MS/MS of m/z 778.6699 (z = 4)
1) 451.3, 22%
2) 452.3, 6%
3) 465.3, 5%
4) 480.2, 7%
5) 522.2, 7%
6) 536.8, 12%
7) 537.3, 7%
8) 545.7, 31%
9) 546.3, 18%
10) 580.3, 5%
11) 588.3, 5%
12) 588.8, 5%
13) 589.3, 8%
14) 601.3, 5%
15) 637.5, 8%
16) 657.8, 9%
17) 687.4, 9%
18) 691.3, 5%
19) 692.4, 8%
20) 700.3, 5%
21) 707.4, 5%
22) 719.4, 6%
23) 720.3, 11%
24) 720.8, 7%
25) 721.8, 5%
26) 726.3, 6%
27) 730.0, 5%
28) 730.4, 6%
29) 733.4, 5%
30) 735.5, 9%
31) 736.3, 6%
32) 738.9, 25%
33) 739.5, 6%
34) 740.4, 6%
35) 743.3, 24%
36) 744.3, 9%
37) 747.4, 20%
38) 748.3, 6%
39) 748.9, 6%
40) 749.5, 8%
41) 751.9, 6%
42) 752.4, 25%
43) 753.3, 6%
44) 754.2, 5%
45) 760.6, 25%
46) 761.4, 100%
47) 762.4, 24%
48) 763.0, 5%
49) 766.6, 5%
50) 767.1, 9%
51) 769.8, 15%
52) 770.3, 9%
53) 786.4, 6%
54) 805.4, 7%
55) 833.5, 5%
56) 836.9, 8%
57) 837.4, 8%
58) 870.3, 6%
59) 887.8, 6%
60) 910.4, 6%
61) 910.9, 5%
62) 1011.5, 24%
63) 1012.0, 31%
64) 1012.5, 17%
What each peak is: 451.3 [y1 +K[+304.2071]], 522.2 [y2 +A], 637.5 [y3 +D], 752.4 [y4 +D], 545.7 [y8^2+], 589.3 [y9^2+ +S], 805.4 [y13^2+], 747.4 [b4], 836.9 [b13^2+], 1012.0 [b16^2+ +FDS], 452.3 [y1 13C], 748.3 [b4 13C], 753.3 [y4 13C]
Possible identities: {"[+304.2071]-TDLLIVLSDVEGLFDSPPGSDDAK[+304.2071]": "good"}
Calculated mass: 3110.6520 Da
Matched intensity: 25%
Organism: Homo sapiens
Observed mass: 3110.650 Da
Residues the ladder does not order: T1-L4, I5-E11, G12-L13, F14-D15, P17-S20

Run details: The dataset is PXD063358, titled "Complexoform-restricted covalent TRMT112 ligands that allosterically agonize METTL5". The origin of the sample is Homo sapiens. Experimental condition: strain: Ramos; material: cells; extract: streptavidin enrichment of probe-labelled proteins (protein-directed ABPP); method: TMT multiplex, MS3, Orbitrap; multiplexed conditions: DMSO or competitors FWG-1A, FWG-1B, FWG-2A, FWG-2B (50 µM, 3 h) followed by alkyne probes FWG-3A, FWG-3B, FWG-4A, FWG-4B (10 µM, 1 h); fraction: 07. Peptides were generated by digestion with trypsin. The method of fragmentation was CID. Fragment m/z values are accurate only to about 0.5.